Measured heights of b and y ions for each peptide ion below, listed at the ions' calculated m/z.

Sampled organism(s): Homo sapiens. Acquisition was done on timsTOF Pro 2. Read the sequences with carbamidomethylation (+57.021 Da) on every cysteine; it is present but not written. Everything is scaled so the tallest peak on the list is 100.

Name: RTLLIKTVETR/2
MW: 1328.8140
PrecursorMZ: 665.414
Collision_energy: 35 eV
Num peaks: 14
276.167 88 y2
405.209 63 y3
484.324 100 b4
504.278 17 y4
597.408 66 b5
605.325 39 y5
725.503 69 b6
733.420 44 y6
826.551 17 b7
925.619 20 b8
1054.662 37 b9
1072.672 47 y9
1155.710 20 b10
1173.720 78 y10

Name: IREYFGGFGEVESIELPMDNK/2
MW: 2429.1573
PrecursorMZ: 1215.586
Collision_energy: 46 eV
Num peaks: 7
376.183 74 y3
399.235 46 b3
562.298 24 b4
604.276 100 y5
709.367 46 b5
717.360 26 y6
1175.561 22 y10

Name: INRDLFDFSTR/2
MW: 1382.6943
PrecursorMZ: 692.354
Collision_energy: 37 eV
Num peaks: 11
384.235 39 b3
499.262 84 b4
510.267 100 y4
612.346 97 b5
625.294 19 y5
759.415 47 b6
874.442 47 b7
885.446 53 y7
1000.473 20 y8
1108.542 19 b9
1209.590 61 b10

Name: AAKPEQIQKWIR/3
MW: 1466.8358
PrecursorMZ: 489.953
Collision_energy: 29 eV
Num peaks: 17
271.176 30 b3
288.203 44 y2
474.282 25 y3
486.293 53 y7²⁺
497.272 7 b5
550.814 34 y8²⁺
590.827 18 b10²⁺
599.341 100 y9²⁺
602.377 32 y4
625.330 6 b6
663.388 23 y10²⁺
730.436 15 y5
738.414 6 b7
843.520 18 y6
971.578 32 y7
1100.621 23 y8
1197.674 46 y9

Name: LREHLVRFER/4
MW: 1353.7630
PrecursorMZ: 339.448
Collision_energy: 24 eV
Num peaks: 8
270.192 100 b2
304.162 12 y2
304.169 57 y4²⁺
353.703 98 y5²⁺
410.245 42 y6²⁺
451.230 70 y3
478.775 86 y7²⁺
536.294 36 b4

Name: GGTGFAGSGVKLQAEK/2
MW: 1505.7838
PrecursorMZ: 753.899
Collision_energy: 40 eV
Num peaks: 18
276.155 32 y2
347.193 60 y3
420.188 100 b5
475.251 14 y4
491.225 58 b6
548.246 36 b7
588.335 13 y5
692.300 16 b9
716.430 31 y6
815.499 62 y7
872.520 44 y8
919.463 56 b11
1016.573 86 y10
1032.547 14 b12
1087.611 31 y11
1160.606 34 b13
1234.679 13 y12
1291.700 52 y13

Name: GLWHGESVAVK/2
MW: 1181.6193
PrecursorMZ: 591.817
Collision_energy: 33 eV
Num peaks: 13
246.181 28 y2
317.218 25 y3
494.251 45 b4
551.273 15 b5
632.361 28 y6
680.315 32 b6
689.383 51 y7
767.347 100 b7
826.442 11 y8
866.416 30 b8
937.453 28 b9
1012.521 11 y9
1036.521 31 b10

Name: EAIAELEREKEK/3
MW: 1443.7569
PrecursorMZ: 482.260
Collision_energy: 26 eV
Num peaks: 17
276.155 7 y2
314.171 8 b3
345.201 19 y5²⁺
404.250 7 y3
466.264 32 y7²⁺
514.251 23 b5
530.785 100 y8²⁺
533.293 17 y4
566.304 91 y9²⁺
585.312 17 b10²⁺
622.846 35 y10²⁺
658.364 31 y11²⁺
689.394 15 y5
818.437 7 y6
931.521 14 y7
1060.563 32 y8
1131.600 23 y9